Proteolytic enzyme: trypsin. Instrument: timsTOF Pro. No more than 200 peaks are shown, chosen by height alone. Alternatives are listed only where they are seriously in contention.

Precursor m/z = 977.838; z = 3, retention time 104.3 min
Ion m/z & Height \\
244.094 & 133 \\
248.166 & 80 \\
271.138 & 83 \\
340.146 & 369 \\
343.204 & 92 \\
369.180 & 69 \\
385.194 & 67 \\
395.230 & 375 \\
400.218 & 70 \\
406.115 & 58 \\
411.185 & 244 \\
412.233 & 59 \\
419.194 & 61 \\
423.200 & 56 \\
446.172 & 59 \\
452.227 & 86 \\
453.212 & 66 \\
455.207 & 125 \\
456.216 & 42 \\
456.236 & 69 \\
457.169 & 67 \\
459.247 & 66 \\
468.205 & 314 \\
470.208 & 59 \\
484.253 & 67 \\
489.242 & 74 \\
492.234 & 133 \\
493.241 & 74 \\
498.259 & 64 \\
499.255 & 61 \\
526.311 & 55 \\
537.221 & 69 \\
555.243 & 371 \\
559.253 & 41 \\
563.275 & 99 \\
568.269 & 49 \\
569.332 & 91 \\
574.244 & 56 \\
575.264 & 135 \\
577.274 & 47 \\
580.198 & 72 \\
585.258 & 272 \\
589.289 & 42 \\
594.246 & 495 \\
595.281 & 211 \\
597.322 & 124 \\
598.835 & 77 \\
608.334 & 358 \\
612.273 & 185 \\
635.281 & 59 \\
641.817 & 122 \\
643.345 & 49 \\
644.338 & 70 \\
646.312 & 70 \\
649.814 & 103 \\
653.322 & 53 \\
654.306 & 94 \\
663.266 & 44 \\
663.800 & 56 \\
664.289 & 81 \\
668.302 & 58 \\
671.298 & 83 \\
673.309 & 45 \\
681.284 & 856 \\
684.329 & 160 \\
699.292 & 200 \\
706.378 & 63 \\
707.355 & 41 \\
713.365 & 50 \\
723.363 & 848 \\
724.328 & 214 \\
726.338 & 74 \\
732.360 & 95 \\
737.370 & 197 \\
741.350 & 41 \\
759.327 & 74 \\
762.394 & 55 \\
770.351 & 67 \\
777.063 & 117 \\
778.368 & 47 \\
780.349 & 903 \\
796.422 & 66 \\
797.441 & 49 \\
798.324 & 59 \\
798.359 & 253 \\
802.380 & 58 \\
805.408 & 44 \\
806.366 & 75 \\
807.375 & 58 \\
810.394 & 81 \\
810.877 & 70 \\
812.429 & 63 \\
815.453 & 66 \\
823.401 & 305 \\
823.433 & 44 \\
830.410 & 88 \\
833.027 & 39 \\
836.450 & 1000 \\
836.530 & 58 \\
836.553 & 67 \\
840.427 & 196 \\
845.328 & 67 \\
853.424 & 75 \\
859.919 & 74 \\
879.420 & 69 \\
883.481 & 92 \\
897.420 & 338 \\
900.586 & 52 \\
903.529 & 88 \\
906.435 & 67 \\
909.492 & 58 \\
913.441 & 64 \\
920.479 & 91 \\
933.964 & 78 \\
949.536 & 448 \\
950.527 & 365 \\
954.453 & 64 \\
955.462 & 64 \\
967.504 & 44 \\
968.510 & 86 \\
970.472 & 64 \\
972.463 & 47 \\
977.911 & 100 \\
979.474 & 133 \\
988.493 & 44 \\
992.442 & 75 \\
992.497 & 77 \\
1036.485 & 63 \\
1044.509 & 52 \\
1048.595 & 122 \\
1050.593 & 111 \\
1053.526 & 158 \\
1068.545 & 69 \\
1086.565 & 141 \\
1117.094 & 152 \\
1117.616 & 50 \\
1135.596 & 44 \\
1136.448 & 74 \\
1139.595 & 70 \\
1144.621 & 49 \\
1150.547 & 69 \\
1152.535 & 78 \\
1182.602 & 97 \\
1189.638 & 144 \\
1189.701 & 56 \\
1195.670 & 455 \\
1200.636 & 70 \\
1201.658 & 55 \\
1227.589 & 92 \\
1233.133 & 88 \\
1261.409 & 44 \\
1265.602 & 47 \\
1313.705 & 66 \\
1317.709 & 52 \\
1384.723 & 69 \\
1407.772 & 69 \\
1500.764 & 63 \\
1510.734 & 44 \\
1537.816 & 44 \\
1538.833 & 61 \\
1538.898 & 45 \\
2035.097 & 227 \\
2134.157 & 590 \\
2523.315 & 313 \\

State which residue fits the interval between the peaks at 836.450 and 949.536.
A difference of 113.086 is observed; it matches leucine or isoleucine (L/I), residue mass 113.084.

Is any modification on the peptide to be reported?
Yes. Mods: cyclisation to pyroglutamate on the N-terminus.

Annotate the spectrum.
m/z 395.23: y3
m/z 608.33: y5
m/z 723.36: y6
m/z 836.45: y7
m/z 949.54: y8
m/z 1048.60: y9
m/z 1195.67: y10
m/z 1537.82: y13
m/z 2035.10: y18
m/z 2134.16: y19
m/z 1117.09: y20(2+)
m/z 340.15: b3
m/z 411.19: b4
m/z 468.21: b5
m/z 555.24: b6
m/z 612.27: b7
m/z 699.29: b8
m/z 798.36: b9
m/z 897.42: b10
m/z 954.45: b11
m/z 1053.53: b12
m/z 537.22: b6-H2O
m/z 594.25: b7-H2O
m/z 681.28: b8-H2O
m/z 780.35: b9-H2O
m/z 879.42: b10-H2O
m/z 1036.49: b12-NH3
m/z 1150.55: b13-NH3
m/z 671.30: a8
m/z 244.09: NE internal
m/z 271.14: GVN internal
m/z 456.22: NNLN internal
m/z 955.46: b11 iso1

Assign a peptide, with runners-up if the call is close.
(pyro)-QIDAGSGSVVGVNNLNEVFVLIDNVFTK 98%